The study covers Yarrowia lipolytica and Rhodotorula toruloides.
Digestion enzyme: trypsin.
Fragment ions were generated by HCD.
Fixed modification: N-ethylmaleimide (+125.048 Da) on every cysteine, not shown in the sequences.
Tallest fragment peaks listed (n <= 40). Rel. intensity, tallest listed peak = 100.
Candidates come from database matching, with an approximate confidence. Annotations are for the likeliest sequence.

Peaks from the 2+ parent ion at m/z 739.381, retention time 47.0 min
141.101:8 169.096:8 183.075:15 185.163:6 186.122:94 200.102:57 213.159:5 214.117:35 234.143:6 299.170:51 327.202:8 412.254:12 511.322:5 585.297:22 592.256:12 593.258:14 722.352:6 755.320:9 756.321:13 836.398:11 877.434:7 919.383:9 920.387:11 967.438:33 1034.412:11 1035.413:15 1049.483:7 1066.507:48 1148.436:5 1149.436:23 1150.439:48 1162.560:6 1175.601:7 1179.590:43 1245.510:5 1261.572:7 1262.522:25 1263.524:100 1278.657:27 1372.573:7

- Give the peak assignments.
  183.075: b2-NH3+
185.163: VI-CO internal
200.102: b2+
213.159: VI internal
299.170: b3+
412.254: b4+
511.322: b5+
585.297: y6+
722.352: y7+
836.398: y8+
967.438: y9+
1049.483: y10-NH3+
1066.507: y10+
1162.560: y11-NH3+
1175.601: b11+
1179.590: y11+
1278.657: y12+

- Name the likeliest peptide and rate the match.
  AQVIVMNHPGQIGN
Confidence: 0.99